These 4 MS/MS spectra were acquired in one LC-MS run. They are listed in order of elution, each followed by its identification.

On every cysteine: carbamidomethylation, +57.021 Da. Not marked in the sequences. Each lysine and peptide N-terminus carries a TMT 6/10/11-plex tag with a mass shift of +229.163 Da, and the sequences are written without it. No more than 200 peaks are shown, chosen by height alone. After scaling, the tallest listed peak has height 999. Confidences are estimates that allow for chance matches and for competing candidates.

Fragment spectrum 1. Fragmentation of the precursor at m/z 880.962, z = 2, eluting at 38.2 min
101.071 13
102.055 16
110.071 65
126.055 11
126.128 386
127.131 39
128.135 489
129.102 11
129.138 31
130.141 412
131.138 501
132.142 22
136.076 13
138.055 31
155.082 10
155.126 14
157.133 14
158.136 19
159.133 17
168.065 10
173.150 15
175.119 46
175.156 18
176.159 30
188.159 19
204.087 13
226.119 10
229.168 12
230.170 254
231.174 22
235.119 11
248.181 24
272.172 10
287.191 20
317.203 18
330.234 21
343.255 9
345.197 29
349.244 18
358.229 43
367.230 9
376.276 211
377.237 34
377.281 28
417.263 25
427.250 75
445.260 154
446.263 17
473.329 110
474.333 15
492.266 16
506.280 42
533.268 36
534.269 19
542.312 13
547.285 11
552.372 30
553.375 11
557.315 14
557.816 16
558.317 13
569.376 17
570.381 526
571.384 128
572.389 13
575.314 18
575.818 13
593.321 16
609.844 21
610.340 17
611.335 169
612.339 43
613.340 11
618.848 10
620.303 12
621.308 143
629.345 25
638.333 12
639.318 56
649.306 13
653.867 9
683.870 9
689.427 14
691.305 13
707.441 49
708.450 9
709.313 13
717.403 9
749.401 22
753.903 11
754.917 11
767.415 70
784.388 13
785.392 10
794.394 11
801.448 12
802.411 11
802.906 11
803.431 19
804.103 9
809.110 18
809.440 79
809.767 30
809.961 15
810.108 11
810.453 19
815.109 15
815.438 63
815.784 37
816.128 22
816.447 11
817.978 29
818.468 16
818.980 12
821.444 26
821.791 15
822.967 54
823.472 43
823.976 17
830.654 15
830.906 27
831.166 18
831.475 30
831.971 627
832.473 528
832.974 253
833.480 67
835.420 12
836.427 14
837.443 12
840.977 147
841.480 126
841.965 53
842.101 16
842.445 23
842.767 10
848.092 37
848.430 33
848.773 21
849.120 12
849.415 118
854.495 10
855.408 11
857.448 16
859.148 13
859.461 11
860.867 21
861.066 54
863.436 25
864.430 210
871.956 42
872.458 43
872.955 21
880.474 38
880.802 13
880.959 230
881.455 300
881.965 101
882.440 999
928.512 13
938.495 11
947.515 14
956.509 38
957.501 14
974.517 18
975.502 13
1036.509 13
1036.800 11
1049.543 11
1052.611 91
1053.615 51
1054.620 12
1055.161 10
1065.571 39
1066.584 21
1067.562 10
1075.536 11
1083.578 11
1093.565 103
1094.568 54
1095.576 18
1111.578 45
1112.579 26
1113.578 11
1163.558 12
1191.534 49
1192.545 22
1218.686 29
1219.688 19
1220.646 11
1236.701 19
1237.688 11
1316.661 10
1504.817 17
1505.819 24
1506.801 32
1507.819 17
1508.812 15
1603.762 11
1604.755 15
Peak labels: Imm-H (110.071); tag reporter (126.128); tag reporter (127.131); tag reporter (128.135); tag reporter (129.138); tag reporter (130.141); tag reporter (131.138); tag reporter isotope (132.142); cleaved tag (230.170); cleaved tag isotope (231.174); internal-HP (235.119); b1 (287.191); a2 (330.234); b2 (358.229); y1 (376.276); y1 isotope (377.281); a3 (417.263); b3-H2O (427.250); b3 (445.260); b3 isotope (446.263); y2 (473.329); y2 isotope (474.333); b4 (542.312); b9-H3PO4 2+ (547.285); y3-H2O (552.372); y3-H2O isotope (553.375); y3 (570.381); y3 isotope (571.384); y3 2nd isotope (572.389); y9-H3PO4 2+ (609.844); b5-H3PO4 (611.335); b5-H3PO4 isotope (612.339); b5-H3PO4 2nd isotope (613.340); y4-H2O (689.427); b5-H2O (691.305); y4 (707.441); y4 isotope (708.450); b5 (709.313); b7-H3PO4 (809.440); precursor-H3PO4 2+ (831.971); precursor-H3PO4 2+ isotope (832.473); precursor-H3PO4 2+ 2nd isotope (832.974); precursor-H3PO4 2+ 3rd isotope (833.480); precursor-H2O 2+ (871.956); precursor-H2O 2+ isotope (872.458); precursor-H2O 2+ 2nd isotope (872.955); precursor 2+ (880.959); precursor 2+ isotope (881.455); b8-H3PO4 (956.509); y7 (1052.611); y7 isotope (1053.615); y7 2nd isotope (1054.620); b9-H3PO4 (1093.565); b9-H3PO4 isotope (1094.568); b9-H3PO4 2nd isotope (1095.576); b9 (1191.534); b9 isotope (1192.545); y9-H3PO4 (1218.686); y9-H3PO4 isotope (1219.688); y9 (1316.661)
Putative peptide: GASPS[+79.9663]PTFHPPK
Probability: 98%
Formula: C72[13C]8H124N17[15N]2O23P; Calculated monoisotopic mass: 1759.9064 Da; Explained intensity: 60%; Cleavages seen: 9 of 11; Order not fixed by the main ion series: P6-F8

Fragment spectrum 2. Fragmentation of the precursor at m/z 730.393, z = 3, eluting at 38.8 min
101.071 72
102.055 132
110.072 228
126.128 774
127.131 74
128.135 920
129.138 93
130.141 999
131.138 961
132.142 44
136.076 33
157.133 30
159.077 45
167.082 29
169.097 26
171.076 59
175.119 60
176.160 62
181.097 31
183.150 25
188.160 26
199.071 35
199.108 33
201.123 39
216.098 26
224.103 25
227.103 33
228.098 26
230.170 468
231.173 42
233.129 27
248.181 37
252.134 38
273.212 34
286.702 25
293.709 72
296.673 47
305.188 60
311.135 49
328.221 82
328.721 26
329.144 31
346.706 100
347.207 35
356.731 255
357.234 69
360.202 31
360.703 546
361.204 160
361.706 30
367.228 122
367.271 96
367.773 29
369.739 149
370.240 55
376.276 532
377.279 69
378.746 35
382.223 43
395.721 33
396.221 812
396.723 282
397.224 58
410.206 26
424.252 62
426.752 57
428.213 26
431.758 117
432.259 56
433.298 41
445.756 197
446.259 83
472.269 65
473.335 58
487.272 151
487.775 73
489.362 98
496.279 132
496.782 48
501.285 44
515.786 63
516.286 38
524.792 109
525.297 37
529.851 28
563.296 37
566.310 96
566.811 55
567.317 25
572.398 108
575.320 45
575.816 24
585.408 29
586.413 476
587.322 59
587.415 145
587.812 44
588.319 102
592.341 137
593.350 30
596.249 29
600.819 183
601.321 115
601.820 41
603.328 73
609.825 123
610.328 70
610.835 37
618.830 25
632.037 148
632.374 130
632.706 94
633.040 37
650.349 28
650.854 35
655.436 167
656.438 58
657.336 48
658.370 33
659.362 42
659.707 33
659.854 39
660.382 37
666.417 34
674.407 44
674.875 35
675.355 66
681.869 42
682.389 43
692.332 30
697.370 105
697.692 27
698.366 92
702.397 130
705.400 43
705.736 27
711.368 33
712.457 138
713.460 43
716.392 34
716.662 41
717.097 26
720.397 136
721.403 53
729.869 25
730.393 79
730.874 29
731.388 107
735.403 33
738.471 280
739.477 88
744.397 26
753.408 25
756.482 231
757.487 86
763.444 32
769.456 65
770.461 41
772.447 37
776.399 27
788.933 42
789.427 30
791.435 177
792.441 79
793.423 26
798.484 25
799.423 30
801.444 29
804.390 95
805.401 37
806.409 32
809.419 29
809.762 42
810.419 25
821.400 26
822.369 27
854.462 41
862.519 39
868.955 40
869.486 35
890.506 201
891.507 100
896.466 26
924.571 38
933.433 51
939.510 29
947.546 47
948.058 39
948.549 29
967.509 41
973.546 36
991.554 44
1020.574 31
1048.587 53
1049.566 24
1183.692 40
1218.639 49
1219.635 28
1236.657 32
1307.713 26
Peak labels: Imm-Q (101.071); Imm-H (110.072); tag reporter (126.128); tag reporter (127.131); tag reporter (128.135); tag reporter (129.138); tag reporter (130.141); tag reporter (131.138); tag reporter isotope (132.142); internal-TG (159.077); internal-PA (169.097); internal-VT (201.123); cleaved tag (230.170); cleaved tag isotope (231.173); y3 2+ (293.709); b4 2+ (296.673); y4-H3PO4 2+ (328.221); y4-H3PO4 2+ isotope (328.721); b5 2+ (360.703); b5 2+ isotope (361.204); b5 2+ 2nd isotope (361.706); b1 (367.228); y1 (376.276); y1 isotope (377.279); y5-H3PO4 2+ (378.746); b6 2+ (396.221); b6 2+ isotope (396.723); b6 2+ 2nd isotope (397.224); b2 (424.252); b7 2+ (445.756); b7 2+ isotope (446.259); b8-H2O 2+ (487.272); b8-H2O 2+ isotope (487.775); y2 (489.362); b8 2+ (496.279); b8 2+ isotope (496.782); b9-H2O 2+ (515.786); b9-H2O 2+ isotope (516.286); b9 2+ (524.792); b9 2+ isotope (525.297); b10-H2O 2+ (566.310); b10-H2O 2+ isotope (566.811); b10-H2O 2+ 2nd isotope (567.317); b10 2+ (575.320); b10 2+ isotope (575.816); y3 (586.413); y3 isotope (587.415); b4 (592.341); b4 isotope (593.350); b11-H2O 2+ (609.825); b11-H2O 2+ isotope (610.328); b11-H2O 2+ 2nd isotope (610.835); b11 2+ (618.830); y10 2+ (650.349); y10 2+ isotope (650.854); y4-H3PO4 (655.436); y4-H3PO4 isotope (656.438); b12-H2O 2+ (659.362); b12-NH3 2+ (659.854); b5-H2O (702.397); b5 (720.397); b5 isotope (721.403); precursor 3+ (730.393); y12 2+ (735.403); y4 (753.408); y5-H3PO4 (756.482); y5-H3PO4 isotope (757.487); a6 (763.444); b6 (791.435); b6 isotope (792.441); y13 2+ (799.423); y5 (854.462); b7 (890.506); b7 isotope (891.507); b8-H2O (973.546); b8 (991.554); a9 (1020.574); b9 (1048.587); b11-H2O (1218.639); b11-H2O isotope (1219.635); b11 (1236.657)
Putative peptide: HGPAQAVTGTSVTS[+79.9663]PIK
Probability: 98%
Formula: C87[13C]8H160N23[15N]2O31P; Calculated monoisotopic mass: 2188.1659 Da; Explained intensity: 66%; Cleavages seen: 15 of 16; Order not fixed by the main ion series: P3-A4

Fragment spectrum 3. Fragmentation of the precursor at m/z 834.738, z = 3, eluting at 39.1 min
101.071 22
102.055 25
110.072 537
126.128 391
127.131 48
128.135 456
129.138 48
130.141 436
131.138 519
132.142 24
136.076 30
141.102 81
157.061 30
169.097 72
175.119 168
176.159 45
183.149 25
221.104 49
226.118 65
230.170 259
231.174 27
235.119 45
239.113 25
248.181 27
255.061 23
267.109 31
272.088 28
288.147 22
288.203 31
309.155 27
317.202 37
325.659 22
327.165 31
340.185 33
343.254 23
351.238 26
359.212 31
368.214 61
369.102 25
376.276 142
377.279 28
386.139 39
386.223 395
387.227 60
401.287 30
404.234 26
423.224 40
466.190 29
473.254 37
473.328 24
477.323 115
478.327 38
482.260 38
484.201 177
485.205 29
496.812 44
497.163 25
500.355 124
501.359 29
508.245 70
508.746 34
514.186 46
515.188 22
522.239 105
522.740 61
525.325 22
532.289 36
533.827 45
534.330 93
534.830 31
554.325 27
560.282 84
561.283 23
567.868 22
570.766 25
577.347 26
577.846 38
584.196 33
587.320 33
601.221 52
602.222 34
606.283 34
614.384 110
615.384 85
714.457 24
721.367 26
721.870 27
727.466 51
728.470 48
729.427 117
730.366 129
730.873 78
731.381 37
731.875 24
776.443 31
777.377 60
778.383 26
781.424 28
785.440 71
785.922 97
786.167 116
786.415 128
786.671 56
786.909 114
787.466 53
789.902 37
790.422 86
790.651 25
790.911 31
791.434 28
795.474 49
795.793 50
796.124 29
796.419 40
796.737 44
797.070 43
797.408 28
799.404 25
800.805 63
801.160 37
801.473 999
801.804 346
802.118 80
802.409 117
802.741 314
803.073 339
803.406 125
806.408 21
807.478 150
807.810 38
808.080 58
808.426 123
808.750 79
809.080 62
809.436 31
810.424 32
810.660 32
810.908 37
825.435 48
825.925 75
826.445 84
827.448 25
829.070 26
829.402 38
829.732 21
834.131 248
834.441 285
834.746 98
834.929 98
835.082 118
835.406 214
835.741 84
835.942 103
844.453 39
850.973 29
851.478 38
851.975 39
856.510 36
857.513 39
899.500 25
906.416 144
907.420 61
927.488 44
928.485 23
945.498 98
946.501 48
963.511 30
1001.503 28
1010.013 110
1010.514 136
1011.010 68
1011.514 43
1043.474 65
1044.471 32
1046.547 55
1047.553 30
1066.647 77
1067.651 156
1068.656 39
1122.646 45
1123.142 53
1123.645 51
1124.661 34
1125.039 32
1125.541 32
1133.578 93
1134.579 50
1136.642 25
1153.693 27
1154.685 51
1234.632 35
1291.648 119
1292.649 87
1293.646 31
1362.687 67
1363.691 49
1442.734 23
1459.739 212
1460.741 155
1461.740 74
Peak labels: Imm-E (102.055); Imm-H (110.072); tag reporter (126.128); tag reporter (127.131); tag reporter (128.135); tag reporter (129.138); tag reporter (130.141); tag reporter (131.138); tag reporter isotope (132.142); y1 (175.119); internal-PAG (226.118); cleaved tag (230.170); cleaved tag isotope (231.174); y2 (288.203); b1 (317.202); internal-PAGT (327.165); b2-H3PO4 (386.223); b2-H3PO4 isotope (387.227); y3 (401.287); internal-PPVE (423.224); b2-H2O (466.190); y8 2+ (473.254); b2 (484.201); b2 isotope (485.205); y4 (500.355); y4 isotope (501.359); b7 2+ (522.239); b7 2+ isotope (522.740); internal-PPVEH (560.282); internal-PPVEH isotope (561.283); b8 2+ (570.766); b9 2+ (606.283); y14-H2O 2+ (721.367); y14-H2O 2+ isotope (721.870); y6 (729.427); y14 2+ (730.366); y14 2+ isotope (730.873); y14 2+ 2nd isotope (731.381); b5 (777.377); b5 isotope (778.383); y15-H2O 2+ (789.902); y7-H2O (826.445); y7-H2O isotope (827.448); precursor-NH3 3+ (829.070); precursor-NH3 3+ isotope (829.402); precursor-NH3 3+ 2nd isotope (829.732); precursor 3+ (834.746); precursor 3+ isotope (835.082); y7 (844.453); b6 (906.416); b6 isotope (907.420); y8-H2O (927.488); y8-H2O isotope (928.485); y8 (945.498); y8 isotope (946.501); y19-NH3 2+ (1001.503); y19 2+ (1010.013); y19 2+ isotope (1010.514); y19 2+ 2nd isotope (1011.010); y19 2+ 3rd isotope (1011.514); b7 (1043.474); b7 isotope (1044.471); y9 (1046.547); y9 isotope (1047.553); y10 (1133.578); y10 isotope (1134.579); y11 (1234.632); y12 (1291.648); y12 isotope (1292.649); y12 2nd isotope (1293.646); y13 (1362.687); y13 isotope (1363.691); y14 (1459.739); y14 isotope (1460.741); y14 2nd isotope (1461.740)
Putative peptide: SS[+79.9663]PPVEHPAGTSTTDNDVIIR
Probability: 98%
Formula: C100[13C]4H170N28[15N]O40P; Calculated monoisotopic mass: 2501.2002 Da; Explained intensity: 46%; Cleavages seen: 17 of 20; Order not fixed by the main ion series: P3-V5, N16-D17

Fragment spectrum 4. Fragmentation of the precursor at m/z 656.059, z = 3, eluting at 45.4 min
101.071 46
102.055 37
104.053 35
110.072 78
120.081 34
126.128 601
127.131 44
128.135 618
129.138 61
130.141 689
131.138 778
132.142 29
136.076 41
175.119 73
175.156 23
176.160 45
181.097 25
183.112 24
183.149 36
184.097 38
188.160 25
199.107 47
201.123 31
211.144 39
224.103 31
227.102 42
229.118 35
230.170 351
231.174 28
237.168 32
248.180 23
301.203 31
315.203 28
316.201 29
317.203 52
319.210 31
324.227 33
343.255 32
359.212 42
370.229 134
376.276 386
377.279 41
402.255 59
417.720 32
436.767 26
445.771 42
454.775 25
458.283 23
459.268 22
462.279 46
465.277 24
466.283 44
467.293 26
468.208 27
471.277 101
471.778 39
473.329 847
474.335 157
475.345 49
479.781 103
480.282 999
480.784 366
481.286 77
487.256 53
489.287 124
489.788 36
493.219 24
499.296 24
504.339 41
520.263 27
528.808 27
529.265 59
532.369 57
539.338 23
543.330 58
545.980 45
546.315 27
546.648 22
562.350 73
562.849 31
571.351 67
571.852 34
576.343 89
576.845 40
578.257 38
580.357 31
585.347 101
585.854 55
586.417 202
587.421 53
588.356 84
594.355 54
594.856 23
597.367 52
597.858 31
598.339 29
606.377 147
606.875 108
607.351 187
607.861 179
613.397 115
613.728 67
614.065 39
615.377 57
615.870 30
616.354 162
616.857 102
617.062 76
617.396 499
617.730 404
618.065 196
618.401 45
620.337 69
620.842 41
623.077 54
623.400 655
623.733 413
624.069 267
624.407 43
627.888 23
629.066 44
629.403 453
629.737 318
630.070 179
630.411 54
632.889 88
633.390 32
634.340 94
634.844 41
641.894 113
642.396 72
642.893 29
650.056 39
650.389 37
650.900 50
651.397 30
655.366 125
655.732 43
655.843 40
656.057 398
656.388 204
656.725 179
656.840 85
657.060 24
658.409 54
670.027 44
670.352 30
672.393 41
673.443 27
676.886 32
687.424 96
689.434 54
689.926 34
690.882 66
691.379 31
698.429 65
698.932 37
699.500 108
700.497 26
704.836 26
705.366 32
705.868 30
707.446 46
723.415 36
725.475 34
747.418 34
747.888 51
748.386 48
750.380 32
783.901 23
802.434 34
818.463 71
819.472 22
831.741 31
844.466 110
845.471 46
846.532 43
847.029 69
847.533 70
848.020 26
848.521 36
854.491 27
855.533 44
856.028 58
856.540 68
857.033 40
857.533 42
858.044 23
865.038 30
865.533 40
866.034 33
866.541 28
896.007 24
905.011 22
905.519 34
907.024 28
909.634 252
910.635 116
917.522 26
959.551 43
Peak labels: Imm-E (102.055); tag reporter (126.128); tag reporter (127.131); tag reporter (128.135); tag reporter (129.138); tag reporter (130.141); tag reporter (131.138); tag reporter isotope (132.142); internal-PI-CO (183.149); internal-PI (211.144); cleaved tag (230.170); cleaved tag isotope (231.174); y2 2+ (237.168); internal-PII (324.227); b1 (359.212); y1 (376.276); y1 isotope (377.279); b3 2+ (402.255); b4-H2O 2+ (436.767); b4 2+ (445.771); y2 (473.329); y2 isotope (474.335); b5-H3PO4 2+ (480.282); b5-H3PO4 2+ isotope (480.784); b5-H3PO4 2+ 2nd isotope (481.286); b5-H2O 2+ (520.263); b6-H3PO4 2+ (528.808); b5 2+ (529.265); b7-H3PO4 2+ (585.347); b7-H3PO4 2+ isotope (585.854); y3 (586.417); y3 isotope (587.421); precursor-H3PO4 3+ (623.400); precursor-H3PO4 3+ isotope (623.733); precursor-H3PO4 3+ 2nd isotope (624.069); precursor-H3PO4 3+ 3rd isotope (624.407); b7 2+ (634.340); b7 2+ isotope (634.844); b8-H3PO4 2+ (641.894); b8-H3PO4 2+ isotope (642.396); b8-H3PO4 2+ 2nd isotope (642.893); precursor-H2O 3+ (650.056); precursor-H2O 3+ isotope (650.389); precursor 3+ (656.057); precursor 3+ isotope (656.388); precursor 3+ 2nd isotope (656.725); precursor 3+ 3rd isotope (657.060); b8 2+ (690.882); b8 2+ isotope (691.379); b9-H3PO4 2+ (698.429); b9-H3PO4 2+ isotope (698.932); y4 (699.500); y4 isotope (700.497); b9 2+ (747.418); y6 (909.634); y6 isotope (910.635); b5-H3PO4 (959.551)
Putative peptide: ESKSS[+79.9663]PIILPK
Probability: 95%
Formula: C78[13C]12H156N16[15N]3O26P; Calculated monoisotopic mass: 1965.1520 Da; Explained intensity: 54%; Cleavages seen: 8 of 10; Order not fixed by the main ion series: S2-K3, P6-I7

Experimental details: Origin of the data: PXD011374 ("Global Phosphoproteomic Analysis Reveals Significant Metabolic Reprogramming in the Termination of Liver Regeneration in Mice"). Derived from Mus musculus. The study maps protein phosphorylation in mouse liver at day 5 after partial hepatectomy, the termination phase of liver regeneration. It compares this with control liver. Samples were TMT-labelled and pooled, fractionated by high-pH reverse-phase chromatography, and phosphopeptides were enriched before LC-MS/MS. Recorded for this sample: material: liver; extract: phosphopeptides (IMAC enrichment). Protease used: trypsin. MS instrument: Q Exactive Plus | fragmentation: HCD.